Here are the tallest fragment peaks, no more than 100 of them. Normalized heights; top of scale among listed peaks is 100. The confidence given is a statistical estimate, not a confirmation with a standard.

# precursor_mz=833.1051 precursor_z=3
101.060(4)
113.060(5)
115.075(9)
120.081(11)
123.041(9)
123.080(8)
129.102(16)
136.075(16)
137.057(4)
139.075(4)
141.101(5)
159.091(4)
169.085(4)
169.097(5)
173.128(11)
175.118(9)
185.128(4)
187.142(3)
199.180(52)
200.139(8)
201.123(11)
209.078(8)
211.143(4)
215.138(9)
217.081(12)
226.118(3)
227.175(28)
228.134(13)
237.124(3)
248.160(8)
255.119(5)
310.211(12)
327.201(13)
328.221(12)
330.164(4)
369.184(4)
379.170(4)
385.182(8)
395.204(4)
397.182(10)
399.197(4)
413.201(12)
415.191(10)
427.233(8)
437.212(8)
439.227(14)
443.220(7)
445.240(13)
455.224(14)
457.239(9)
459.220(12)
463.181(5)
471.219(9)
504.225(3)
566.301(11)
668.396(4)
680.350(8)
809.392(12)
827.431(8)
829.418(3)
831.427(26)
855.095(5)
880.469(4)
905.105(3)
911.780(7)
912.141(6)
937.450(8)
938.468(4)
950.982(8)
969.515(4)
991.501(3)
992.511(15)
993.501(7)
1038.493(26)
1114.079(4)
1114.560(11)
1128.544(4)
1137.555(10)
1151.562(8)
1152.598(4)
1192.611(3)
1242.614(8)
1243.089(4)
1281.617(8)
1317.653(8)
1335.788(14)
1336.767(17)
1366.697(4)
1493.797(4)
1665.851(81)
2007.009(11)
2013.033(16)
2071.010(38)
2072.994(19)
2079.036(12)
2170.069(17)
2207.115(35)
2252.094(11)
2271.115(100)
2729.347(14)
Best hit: IITVSM(ox)EDVKTLLTQENPFFR
Reliability: 99%
Modifications: oxidation on M6
Share of listed intensity explained: 39%
Cleavages seen: 13 of 20
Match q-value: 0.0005
Protein: RNA cytosine C(5)-methyltransferase NSUN2 (Nsun2, Q1HFZ0)
Observed mass: 2496.293 Da
Residues whose order the peaks leave open: M6-V9, K10-L12, P18-F20
Annotation: 175.118: y1, 566.301: y4, 680.350: y5, 809.392: y6, 937.450: y7, 1038.493: y8, 1151.562: y9, 1493.797: y12, 992.511: y16 2+, 2071.010: y17, 2170.069: y18, 2271.115: y19, 1192.611: y20 2+, 227.175: b2, 328.221: b3, 2007.009: y17-CH4SO, 2207.115: y19-CH4SO, 310.211: b3-H2O, 1114.560: b10-H2O, 199.180: a2, 827.431: precursor-NH3 3+, 463.181: internal VSM(ox)E, 120.081: Imm-F

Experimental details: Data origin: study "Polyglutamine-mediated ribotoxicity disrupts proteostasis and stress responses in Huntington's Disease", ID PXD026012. Species in the dataset: Homo sapiens and Mus musculus. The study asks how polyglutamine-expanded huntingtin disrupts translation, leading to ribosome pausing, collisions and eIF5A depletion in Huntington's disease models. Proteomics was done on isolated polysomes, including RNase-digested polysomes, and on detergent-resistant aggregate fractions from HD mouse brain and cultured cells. Proteolysis: trypsin. Charge deconvolution was applied to those fragments whose charge was readable.